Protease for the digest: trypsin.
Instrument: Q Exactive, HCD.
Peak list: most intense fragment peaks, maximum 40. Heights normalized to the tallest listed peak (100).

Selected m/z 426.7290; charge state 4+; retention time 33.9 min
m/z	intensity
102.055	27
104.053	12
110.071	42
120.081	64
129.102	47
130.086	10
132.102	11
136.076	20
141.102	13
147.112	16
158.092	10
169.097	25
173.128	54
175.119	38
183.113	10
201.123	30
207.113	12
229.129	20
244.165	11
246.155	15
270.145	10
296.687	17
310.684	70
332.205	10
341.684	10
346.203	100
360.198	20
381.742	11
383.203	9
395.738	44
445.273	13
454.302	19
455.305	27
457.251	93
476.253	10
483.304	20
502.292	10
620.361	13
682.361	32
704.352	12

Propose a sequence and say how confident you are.
RIVNHAVVNEDPNAR
Confidence: 99%

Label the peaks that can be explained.
m/z 175.119: y1
m/z 246.155: y2
m/z 360.198: y3
m/z 457.251: y4
m/z 229.129: y4^2
m/z 483.304: b4
m/z 620.361: b5
m/z 310.684: b5^2
m/z 346.203: b6^2
m/z 395.738: b7^2
m/z 445.273: b8^2
m/z 502.292: b9^2
m/z 158.092: y1-NH3
m/z 455.305: a4
m/z 102.055: immonium E
m/z 110.071: immonium H

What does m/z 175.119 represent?
m/z: 175.119 | Ion: y1 | Description: the last residue (R), charge 1+

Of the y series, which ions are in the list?
y1, y2, y3 and y4.

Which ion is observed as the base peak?
The peak at m/z 346.203 is assigned to b6^2, which represents the first 6 residues (RIVNHA), charge 2+.

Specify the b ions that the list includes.
b4, b5, b6, b7, b8 and b9.